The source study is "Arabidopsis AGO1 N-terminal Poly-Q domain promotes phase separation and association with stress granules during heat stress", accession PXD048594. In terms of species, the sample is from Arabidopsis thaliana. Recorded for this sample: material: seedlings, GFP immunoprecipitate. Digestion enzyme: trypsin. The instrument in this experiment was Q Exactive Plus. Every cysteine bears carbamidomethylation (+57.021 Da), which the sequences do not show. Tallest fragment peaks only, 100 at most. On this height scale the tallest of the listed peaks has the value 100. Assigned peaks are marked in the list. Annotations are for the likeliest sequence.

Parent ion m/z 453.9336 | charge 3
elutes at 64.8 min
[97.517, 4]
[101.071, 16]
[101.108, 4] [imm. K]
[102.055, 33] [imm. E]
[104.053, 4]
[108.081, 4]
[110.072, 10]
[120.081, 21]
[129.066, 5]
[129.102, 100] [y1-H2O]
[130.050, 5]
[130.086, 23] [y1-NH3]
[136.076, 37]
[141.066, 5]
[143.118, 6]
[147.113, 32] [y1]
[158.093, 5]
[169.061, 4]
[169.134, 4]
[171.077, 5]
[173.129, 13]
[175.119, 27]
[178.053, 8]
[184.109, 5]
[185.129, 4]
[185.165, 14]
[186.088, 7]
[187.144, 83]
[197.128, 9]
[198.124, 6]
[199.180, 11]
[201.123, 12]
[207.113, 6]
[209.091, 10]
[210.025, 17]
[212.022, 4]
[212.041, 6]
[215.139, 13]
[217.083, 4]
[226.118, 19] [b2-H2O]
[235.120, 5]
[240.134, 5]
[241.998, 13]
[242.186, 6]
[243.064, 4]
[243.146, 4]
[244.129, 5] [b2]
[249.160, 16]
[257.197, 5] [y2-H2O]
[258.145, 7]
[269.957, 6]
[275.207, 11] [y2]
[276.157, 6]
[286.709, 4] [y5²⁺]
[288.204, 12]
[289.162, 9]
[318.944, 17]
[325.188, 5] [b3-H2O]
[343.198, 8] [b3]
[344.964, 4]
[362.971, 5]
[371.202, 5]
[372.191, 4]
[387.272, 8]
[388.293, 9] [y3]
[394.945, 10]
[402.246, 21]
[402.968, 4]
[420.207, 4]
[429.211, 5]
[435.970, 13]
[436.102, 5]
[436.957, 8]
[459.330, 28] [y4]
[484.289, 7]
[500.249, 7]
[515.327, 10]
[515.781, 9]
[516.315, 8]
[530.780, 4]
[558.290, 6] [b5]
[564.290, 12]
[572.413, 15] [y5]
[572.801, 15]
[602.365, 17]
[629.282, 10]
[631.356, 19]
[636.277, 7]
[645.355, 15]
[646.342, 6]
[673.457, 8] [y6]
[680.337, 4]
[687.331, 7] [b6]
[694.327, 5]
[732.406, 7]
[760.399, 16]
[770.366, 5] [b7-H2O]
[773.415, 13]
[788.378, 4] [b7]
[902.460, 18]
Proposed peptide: DKVTNETIALKK (confident)
Modifications: none; Error: +1.5 ppm; Bonds covered: 9 of 11; Order taken from the database: D1-K2, T4-N5